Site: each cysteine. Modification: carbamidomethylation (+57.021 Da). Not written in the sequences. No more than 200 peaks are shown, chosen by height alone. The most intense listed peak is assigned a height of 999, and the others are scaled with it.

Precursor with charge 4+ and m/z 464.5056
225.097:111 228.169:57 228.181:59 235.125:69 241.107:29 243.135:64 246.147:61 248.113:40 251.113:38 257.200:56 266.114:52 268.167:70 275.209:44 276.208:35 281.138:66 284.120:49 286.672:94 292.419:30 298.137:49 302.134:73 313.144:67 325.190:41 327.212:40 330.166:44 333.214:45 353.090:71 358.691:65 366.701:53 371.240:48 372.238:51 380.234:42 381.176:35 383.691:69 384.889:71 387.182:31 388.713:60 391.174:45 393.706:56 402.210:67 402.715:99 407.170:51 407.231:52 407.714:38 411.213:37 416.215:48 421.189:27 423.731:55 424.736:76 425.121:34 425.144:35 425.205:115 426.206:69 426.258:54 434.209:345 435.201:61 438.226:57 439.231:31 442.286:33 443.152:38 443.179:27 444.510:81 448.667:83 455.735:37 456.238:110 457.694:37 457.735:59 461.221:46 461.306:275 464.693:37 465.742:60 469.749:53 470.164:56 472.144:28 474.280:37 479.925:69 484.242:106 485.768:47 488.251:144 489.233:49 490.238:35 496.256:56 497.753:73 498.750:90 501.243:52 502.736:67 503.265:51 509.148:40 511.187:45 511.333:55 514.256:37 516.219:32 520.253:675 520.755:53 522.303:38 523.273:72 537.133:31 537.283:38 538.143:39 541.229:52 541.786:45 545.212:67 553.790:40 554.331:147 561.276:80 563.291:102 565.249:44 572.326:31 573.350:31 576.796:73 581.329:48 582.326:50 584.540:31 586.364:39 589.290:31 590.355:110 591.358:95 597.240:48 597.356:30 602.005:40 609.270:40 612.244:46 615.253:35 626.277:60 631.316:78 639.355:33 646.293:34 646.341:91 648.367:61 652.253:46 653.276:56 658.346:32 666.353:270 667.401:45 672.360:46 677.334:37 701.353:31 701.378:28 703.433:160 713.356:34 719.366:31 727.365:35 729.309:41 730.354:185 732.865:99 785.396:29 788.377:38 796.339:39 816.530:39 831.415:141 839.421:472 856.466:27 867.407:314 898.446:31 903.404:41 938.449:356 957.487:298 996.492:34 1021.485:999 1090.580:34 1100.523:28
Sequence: TIRPM[Oxidation]DHATILESVKK (secure, 99%)
Modifications: oxidation on M5 | Monoisotopic mass: 1854.0033 Da | Mass error: -5.4 ppm | Share of listed intensity explained: 41% | Backbone bonds with an ion: 9 of 15 | From protein: Pyruvate dehydrogenase E1 component subunit beta (CCNA_01800, A0A0H3C950) | Organism: Caulobacter vibrioides | Neutral mass: 1853.993 Da | Stretches of unproven order: T1-R3, P4-D6, S13-V14
Identified fragments: y2 = 275.209, y4 = 461.306, y5 = 590.355, y6 = 703.433, y7 = 816.530, b3 = 371.240, b6 = 730.354, b7 = 867.407, b7++ = 434.209, b8 = 938.449, b9++ = 520.253, b10++ = 576.796, y5-H2O++ = 286.672, y10-H2O++ = 554.331, b6-CH4SO = 666.353, b7-H2O++ = 425.205, b8-NH3++ = 461.221, b9-H2O = 1021.485, b13-NH3++ = 732.865, a7 = 839.421, internal-VK = 228.169, internal-LE = 243.135, internal-LES = 330.166, b9++ isotope = 520.755

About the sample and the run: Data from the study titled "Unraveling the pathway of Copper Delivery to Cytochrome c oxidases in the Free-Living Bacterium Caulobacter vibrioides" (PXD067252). The sample analysed here came from Caulobacter vibrioides NA1000. Experimental condition: strain: NA1000; material: whole cells. Digested with trypsin. Instrument = timsTOF Pro.